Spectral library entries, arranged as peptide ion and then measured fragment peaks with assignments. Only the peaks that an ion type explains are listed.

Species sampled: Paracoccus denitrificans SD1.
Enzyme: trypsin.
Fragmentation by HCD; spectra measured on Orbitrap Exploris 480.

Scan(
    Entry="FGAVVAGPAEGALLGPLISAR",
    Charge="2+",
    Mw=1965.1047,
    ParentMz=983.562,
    peaks=[(143.118, 57, "int. AV-CO"), (158.093, 62, "y(1)-NH3"), (169.097, 30, "int. PA"), (171.112, 34, "int. AV"), (175.119, 135, "y(1)"), (205.098, 117, "b(2)"), (226.119, 26, "int. AGP"), (228.134, 114, "int. GAV"), (270.183, 30, "int. AVV"), (276.134, 419, "b(3)"), (327.203, 138, "int. GAVV"), (333.189, 147, "y(3)"), (347.208, 338, "a(4)"), (375.202, 450, "b(4)"), (426.200, 35, "int. PAEGA"), (429.251, 114, "y(4)-NH3"), (474.274, 144, "b(5)"), (517.313, 83, "a(6)"), (545.308, 65, "b(6)"), (584.319, 27, "b(7)-H2O"), (602.329, 28, "b(7)"), (656.401, 98, "y(6)"), (682.898, 67, "y(14)++"), (713.431, 450, "y(7)"), (826.517, 207, "y(8)"), (939.606, 153, "y(9)"), (1010.627, 76, "y(10)"), (1067.655, 335, "y(11)"), (1196.707, 154, "y(12)"), (1267.731, 67, "y(13)"), (1364.790, 759, "y(14)"), (1421.813, 999, "y(15)"), (1492.847, 854, "y(16)"), (1591.924, 259, "y(17)")]
)
Confidence in the match: very high

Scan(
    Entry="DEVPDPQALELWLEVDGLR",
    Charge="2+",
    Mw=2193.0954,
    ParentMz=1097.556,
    peaks=[(175.119, 178, "y(1)"), (185.093, 44, "int. PD-CO"), (197.128, 32, "int. VP"), (213.087, 237, "int. PD"), (217.082, 227, "a(2)"), (226.119, 274, "int. PQ"), (245.077, 999, "b(2)"), (297.154, 237, "int. PQA"), (341.148, 46, "int. DPQ"), (344.145, 261, "b(3)"), (345.224, 455, "y(3)"), (410.239, 168, "int. PQAL"), (412.182, 33, "int. DPQA"), (438.197, 163, "int. PDPQ"), (460.251, 167, "y(4)"), (509.236, 252, "int. PDPQA"), (539.282, 182, "int. PQALE"), (559.319, 167, "y(5)"), (652.362, 52, "int. PQALEL"), (688.361, 311, "y(6)"), (801.445, 433, "y(7)"), (811.434, 65, "y(14)-NH3++"), (819.946, 895, "y(14)++"), (925.982, 338, "y(16)++"), (926.486, 497, "y(16)++ 13C"), (975.515, 69, "y(17)++"), (976.018, 156, "y(17)++ 13C"), (987.525, 686, "y(8)"), (1100.614, 555, "y(9)"), (1229.654, 671, "y(10)"), (1342.734, 452, "y(11)"), (1413.779, 467, "y(12)"), (1753.903, 59, "y(15)"), (1850.961, 417, "y(16)")]
)
Confidence in the match: very high

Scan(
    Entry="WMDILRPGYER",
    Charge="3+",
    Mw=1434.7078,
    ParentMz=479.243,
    peaks=[(104.053, 27, "M immonium"), (112.087, 20, "R-NH3 immonium"), (136.076, 13, "Y immonium"), (158.092, 12, "y(1)-NH3"), (159.092, 452, "W immonium"), (175.119, 164, "y(1)"), (201.123, 58, "int. DI-CO"), (229.118, 31, "int. DI"), (247.074, 23, "int. MD"), (290.132, 75, "a(2)"), (311.153, 23, "y(5)++"), (318.127, 12, "b(2)"), (360.159, 22, "int. MDI"), (383.275, 13, "int. ILR"), (389.203, 42, "y(6)++"), (445.745, 137, "y(7)++"), (473.567, 118, "p-NH3+++"), (498.305, 23, "int. DILR"), (502.287, 453, "y(8)++"), (524.244, 15, "y(4)"), (550.796, 19, "y(9)-H2O++"), (551.288, 31, "y(9)-NH3++"), (559.801, 773, "y(9)++"), (604.266, 24, "y(5)-NH3"), (616.313, 18, "y(10)-H2O++"), (616.809, 19, "y(10)-NH3++"), (621.299, 197, "y(5)"), (625.321, 999, "y(10)++"), (760.370, 33, "y(6)-NH3"), (873.457, 52, "y(7)-NH3"), (1101.562, 13, "y(9)-NH3")]
)
Confidence in the match: very high

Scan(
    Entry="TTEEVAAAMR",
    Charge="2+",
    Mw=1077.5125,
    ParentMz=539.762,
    peaks=[(84.045, 163, "E-H2O immonium"), (102.055, 207, "E immonium"), (171.113, 91, "int. VA"), (175.107, 718, "a(2)"), (175.120, 201, "y(1)"), (185.092, 587, "b(2)-H2O"), (203.103, 496, "b(2)"), (213.086, 114, "int. TE-H2O"), (231.098, 235, "int. TE"), (241.081, 89, "int. EE-H2O"), (259.092, 230, "int. EE"), (314.135, 239, "b(3)-H2O"), (332.144, 84, "b(3)"), (377.196, 204, "y(3)"), (443.177, 88, "b(4)-H2O"), (448.234, 360, "y(4)"), (461.186, 169, "b(4)"), (519.270, 999, "y(5)"), (618.340, 720, "y(6)"), (747.381, 642, "y(7)"), (876.422, 959, "y(8)")]
)
Confidence in the match: very high